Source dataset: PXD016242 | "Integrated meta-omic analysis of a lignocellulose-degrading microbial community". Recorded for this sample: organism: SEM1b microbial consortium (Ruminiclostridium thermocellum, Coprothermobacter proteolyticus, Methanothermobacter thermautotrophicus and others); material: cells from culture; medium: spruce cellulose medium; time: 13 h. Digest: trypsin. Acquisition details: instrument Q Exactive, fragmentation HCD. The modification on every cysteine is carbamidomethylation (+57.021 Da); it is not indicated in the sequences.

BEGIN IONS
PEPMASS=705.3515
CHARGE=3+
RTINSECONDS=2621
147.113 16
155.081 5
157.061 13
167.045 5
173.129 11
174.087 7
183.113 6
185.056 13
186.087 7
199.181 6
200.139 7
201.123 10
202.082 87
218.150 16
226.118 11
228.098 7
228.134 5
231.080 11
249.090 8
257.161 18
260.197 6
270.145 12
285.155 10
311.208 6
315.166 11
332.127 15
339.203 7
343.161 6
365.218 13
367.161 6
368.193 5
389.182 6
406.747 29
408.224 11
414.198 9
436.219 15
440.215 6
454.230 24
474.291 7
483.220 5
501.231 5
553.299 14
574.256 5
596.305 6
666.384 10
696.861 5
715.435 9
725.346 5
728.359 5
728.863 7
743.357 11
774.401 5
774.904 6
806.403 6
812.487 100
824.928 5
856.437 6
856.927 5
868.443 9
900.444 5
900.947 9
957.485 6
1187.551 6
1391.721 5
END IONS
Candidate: SNISTGVGFFDHM[Oxidation]LNLFAK
Reliability: strong, 90%
PTMs: oxidation on M13
Formula: C96H144N24O28S
Monoisotopic mass: 2113.0303 Da
Precursor mass error: +1.1 ppm
Cleavages seen: 8 of 18
Species: Acetivibrio thermocellus
Precursor neutral mass: 2113.033 Da
Residues whose order the peaks leave open: S1-N2, G6-V7, G8-L16
Peak assignments: b2 = 202.082, y1 = 147.113, y2 = 218.150, b2-NH3 = 185.056, y3 = 365.218, b3 = 315.166, y2-NH3 = 201.123, y16-CH4SO²⁺ = 868.443, y16²⁺ M+1 = 900.947, y12²⁺ M+1 = 728.863, a2 = 174.087, y2-H2O = 200.139, y3²⁺ = 183.113, y14²⁺ = 806.403, y14-CH4SO²⁺ M+1 = 774.904, y14-CH4SO²⁺ = 774.401, y15-CH4SO²⁺ = 824.928, y15²⁺ = 856.927, y12²⁺ = 728.359, y16²⁺ = 900.444